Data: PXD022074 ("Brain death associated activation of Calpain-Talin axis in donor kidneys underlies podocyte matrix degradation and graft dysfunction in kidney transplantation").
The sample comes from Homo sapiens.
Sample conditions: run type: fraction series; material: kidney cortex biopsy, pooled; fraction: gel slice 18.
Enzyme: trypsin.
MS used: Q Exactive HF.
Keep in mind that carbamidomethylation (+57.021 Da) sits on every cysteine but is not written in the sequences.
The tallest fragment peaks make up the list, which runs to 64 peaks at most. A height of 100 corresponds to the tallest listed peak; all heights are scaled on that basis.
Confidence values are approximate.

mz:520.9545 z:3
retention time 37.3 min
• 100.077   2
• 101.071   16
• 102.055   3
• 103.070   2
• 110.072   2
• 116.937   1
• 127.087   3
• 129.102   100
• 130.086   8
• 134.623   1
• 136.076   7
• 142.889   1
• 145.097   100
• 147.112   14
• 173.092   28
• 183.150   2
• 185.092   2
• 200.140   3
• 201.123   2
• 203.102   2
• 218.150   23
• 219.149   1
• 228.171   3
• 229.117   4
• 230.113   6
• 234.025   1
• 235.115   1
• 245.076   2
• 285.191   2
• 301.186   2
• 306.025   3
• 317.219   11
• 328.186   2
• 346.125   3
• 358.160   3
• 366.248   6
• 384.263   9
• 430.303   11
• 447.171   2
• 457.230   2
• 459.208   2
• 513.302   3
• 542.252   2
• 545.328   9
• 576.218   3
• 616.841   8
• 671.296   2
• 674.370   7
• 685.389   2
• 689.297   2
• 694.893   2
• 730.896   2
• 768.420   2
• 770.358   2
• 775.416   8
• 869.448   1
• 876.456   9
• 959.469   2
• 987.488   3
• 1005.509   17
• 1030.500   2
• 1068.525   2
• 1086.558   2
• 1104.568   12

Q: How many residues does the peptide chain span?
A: Residues: 15.

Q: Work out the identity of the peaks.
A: y1 = 147.11, y2 = 218.15, y3 = 317.22, y4 = 430.30, y5 = 545.33, y6 = 674.37, y7 = 775.42, y8 = 876.46, y9 = 1005.51, y10 = 1104.57, y11^2 = 616.84, y13^2 = 694.89, b2 = 173.09, b3 = 230.11, b7 = 685.39, y1-H2O = 129.10, y1-NH3 = 130.09, y2-H2O = 200.14, y2-NH3 = 201.12, y9-H2O = 987.49, y10-H2O = 1086.56, b8-H2O = 768.42, a2 = 145.10, int TT-H2O = 185.09, int TT = 203.10, int VK = 228.17, int VE = 229.12, int ED = 245.08, int GVK = 285.19, int DLV = 328.19, int TED = 346.13, int EDL = 358.16, int GVKV = 384.26, int TTED = 447.17, int EDLV = 457.23, int TEDL = 459.21, imm. E = 102.06

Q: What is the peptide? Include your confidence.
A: TAGVKVETTEDLVAK
Probability: 99%

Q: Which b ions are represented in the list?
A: b2, b3 and b7.

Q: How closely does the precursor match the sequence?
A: Taking 520.9542 as the calculated m/z, the error equals +0.7 ppm.

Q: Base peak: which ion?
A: The signal at m/z 145.097 corresponds to a2, namely the first 2 residues (TA), charge 1+, minus CO.